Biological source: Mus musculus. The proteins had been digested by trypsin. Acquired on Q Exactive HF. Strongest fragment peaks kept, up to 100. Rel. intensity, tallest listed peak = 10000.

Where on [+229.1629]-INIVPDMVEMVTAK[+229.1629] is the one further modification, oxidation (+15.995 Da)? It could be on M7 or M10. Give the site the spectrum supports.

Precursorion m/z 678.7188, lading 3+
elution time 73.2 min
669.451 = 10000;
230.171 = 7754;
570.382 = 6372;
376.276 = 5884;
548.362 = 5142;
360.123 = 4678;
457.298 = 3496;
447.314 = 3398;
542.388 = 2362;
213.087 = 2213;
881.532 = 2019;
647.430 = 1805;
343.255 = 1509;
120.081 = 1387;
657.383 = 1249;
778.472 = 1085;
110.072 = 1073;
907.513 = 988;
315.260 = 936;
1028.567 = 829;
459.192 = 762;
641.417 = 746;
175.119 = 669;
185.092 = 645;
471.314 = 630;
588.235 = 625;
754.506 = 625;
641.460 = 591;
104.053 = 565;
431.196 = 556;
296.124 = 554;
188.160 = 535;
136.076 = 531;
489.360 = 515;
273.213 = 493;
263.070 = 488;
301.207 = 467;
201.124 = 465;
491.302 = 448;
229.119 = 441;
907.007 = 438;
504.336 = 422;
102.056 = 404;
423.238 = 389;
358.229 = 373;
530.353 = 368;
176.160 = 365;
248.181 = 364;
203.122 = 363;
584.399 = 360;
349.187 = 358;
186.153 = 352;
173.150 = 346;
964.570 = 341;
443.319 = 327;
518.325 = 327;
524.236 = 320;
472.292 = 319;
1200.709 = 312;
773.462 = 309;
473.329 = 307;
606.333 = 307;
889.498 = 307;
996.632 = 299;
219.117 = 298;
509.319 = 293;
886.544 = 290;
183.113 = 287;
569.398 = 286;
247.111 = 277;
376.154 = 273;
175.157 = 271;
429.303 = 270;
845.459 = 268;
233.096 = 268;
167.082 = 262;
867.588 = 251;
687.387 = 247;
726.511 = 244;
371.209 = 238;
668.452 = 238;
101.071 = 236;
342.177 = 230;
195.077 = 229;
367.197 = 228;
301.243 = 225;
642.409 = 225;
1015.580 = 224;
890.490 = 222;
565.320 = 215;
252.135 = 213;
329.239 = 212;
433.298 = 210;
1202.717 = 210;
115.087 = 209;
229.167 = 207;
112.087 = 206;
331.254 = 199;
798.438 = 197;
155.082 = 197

The position is M7, as in [+229.1629]-INIVPDM[+15.9949]VEMVTAK[+229.1629]. There is a fit between y(5) at 778.472, y(6) at 907.513 and b(7) at 1028.567 and M7, and none between y(5) at 778.472, y(6) at 907.513 and b(7) at 1028.567 and M10.

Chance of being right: 99%
Matched peaks: 376.276 y(1), 447.314 y(2), 548.362 y(3), 647.430 y(4), 778.472 y(5), 907.513 y(6), 343.255 b(1), 457.298 b(2), 570.382 b(3), 669.451 b(4), 881.532 b(6), 1028.567 b(7), 530.353 y(3)-18, 889.498 y(6)-18, 890.490 y(6)-17, 964.570 b(7)-64, 315.260 a(1), 429.303 a(2), 542.388 a(3), 641.460 a(4), 657.383 precursor-64^3, 183.113 int. VT-18, 185.092 int. PD-28, 201.124 int. VT, 213.087 int. PD, 219.117 int. M[+15.9949]V-28, 229.119 int. VE, 247.111 int. M[+15.9949]V, 263.070 int. DM[+15.9949], 360.123 int. PDM[+15.9949], 376.154 int. M[+15.9949]VE, 459.192 int. VPDM[+15.9949], 588.235 int. PDM[+15.9949]VE, 102.056 immonium E, 104.053 immonium M, 230.171 tag ion